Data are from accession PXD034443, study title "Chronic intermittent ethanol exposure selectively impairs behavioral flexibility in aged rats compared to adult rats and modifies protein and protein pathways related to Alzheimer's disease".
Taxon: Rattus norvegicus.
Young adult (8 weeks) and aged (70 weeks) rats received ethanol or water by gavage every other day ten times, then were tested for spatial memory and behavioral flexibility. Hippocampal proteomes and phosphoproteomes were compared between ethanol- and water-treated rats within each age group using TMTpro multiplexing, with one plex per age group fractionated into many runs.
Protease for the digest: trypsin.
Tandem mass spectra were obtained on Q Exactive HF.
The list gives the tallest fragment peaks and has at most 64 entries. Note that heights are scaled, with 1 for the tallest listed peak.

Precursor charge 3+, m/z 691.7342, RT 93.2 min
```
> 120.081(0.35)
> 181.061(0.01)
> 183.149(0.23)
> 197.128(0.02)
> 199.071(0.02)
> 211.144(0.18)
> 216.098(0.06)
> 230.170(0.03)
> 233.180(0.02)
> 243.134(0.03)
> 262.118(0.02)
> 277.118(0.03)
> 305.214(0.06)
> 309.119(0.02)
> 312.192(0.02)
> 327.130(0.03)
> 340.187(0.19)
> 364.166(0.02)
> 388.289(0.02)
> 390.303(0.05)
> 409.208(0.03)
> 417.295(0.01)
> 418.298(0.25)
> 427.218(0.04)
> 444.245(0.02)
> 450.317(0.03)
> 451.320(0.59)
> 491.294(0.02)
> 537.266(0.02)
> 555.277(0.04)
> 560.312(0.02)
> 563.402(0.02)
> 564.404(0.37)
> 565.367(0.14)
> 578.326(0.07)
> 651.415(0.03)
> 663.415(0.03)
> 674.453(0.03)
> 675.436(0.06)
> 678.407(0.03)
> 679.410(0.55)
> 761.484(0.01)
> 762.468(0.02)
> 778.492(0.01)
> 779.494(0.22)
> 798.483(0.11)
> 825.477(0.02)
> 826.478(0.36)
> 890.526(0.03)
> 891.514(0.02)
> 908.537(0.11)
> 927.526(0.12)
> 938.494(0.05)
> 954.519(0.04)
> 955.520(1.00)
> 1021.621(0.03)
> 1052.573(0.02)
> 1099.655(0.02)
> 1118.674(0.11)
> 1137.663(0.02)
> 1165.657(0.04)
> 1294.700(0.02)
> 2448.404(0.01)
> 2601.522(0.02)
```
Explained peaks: {"120.081": "imm(F)", "183.149": "internal PL-CO", "211.144": "internal PL", "216.098": "internal SQ", "243.134": "internal LE", "262.118": "internal FN", "277.118": "internal FE", "305.214": "tag ion", "340.187": "internal EPL", "390.303": "a1", "418.298": "b1", "427.218": "internal PLES", "451.320": "y1", "555.277": "internal PLESQ", "564.404": "y2", "565.367": "b2", "651.415": "a3", "674.453": "y3-H2O", "675.436": "y3-NH3", "679.410": "b3", "761.484": "y4-H2O", "762.468": "y4-NH3", "779.494": "y4", "798.483": "a4", "826.478": "b4", "890.526": "y5-H2O", "891.514": "y5-NH3", "908.537": "y5", "927.526": "a5", "938.494": "b5-NH3", "955.520": "b5", "1021.621": "y6", "1052.573": "b6", "1118.674": "y7", "1137.663": "a7", "1165.657": "b7", "1294.700": "b8"}
Suggested sequence: [TMTpro]-IFNFEPLESQIK[TMTpro]
Confidence in the match: near certain, 99%
Elemental formula: C85[13C]14H155N17[15N]4O26
Precursor mass error: +0.2 ppm
Explained intensity: 89%
Cleavages seen: 10 of 11
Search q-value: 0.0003
Observed mass: 2072.181 Da